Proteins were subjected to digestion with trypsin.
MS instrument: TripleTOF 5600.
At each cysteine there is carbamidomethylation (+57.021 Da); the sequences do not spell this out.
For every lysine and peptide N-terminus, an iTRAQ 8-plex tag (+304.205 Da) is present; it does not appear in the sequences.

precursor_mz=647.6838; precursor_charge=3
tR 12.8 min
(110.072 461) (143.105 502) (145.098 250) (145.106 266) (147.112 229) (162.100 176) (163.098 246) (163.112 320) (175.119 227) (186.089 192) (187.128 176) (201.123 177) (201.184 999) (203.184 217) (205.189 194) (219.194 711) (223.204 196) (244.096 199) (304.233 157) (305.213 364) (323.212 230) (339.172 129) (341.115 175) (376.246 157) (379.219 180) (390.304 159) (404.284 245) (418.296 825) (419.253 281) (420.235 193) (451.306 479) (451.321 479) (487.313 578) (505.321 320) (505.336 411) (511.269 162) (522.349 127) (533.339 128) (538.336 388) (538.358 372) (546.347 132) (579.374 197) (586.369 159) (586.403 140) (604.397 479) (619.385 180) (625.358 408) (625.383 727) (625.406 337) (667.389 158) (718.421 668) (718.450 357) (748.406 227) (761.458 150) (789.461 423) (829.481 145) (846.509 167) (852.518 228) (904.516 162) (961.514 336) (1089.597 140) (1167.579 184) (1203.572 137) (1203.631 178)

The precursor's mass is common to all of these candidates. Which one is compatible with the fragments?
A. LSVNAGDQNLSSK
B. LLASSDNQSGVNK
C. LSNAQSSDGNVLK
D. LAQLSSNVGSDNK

Pick A, LSVNAGDQNLSSK. Per candidate, the matched b and y ions number 13 for A, 2 for B, 4 for C and 3 for D.

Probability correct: 99%
What each peak is: {"418.296": "b1", "625.383": "y3", "487.313": "b2-18", "451.321": "y1", "604.397": "b3", "789.461": "b5", "505.336": "b2", "538.358": "y2", "305.213": "intact tag", "718.450": "b4", "961.514": "b7", "852.518": "y5", "244.096": "internal AGD", "1203.631": "b9", "846.509": "b6", "390.304": "a1", "829.481": "b6-17", "586.403": "b3-18", "1089.597": "b8"}